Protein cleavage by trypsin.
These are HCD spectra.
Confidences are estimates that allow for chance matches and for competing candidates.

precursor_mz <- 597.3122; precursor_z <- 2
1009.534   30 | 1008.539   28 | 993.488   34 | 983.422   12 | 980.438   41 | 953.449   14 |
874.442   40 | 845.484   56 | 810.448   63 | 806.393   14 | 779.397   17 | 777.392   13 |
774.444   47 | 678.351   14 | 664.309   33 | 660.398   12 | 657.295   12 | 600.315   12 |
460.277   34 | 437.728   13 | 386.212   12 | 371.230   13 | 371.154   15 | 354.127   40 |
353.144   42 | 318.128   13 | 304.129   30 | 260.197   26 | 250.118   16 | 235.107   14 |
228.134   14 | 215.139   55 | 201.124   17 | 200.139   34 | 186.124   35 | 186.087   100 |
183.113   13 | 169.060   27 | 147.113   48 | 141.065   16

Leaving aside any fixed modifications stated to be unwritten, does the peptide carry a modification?
Negative.

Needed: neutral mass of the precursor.
Neutral mass = 2 × (m/z − 1.00728) = 1192.610 Da.

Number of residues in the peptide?
It has 11 residues.

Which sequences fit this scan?
- ANYANSIAEIK (confidence 0.99)

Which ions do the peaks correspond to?
186.087 b2; 845.484 y8; 147.113 y1; 774.444 y7; 460.277 y4; 1009.534 y9 13C; 1008.539 y9; 169.060 b2-NH3; 260.197 y2; 371.230 y3-H2O; 660.398 y6

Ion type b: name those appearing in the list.
b2.

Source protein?
Peptidase C1A papain C-terminal domain-containing protein (Bd3474, Q6MHR6, Bdellovibrio bacteriovorus), residues 254 to 264.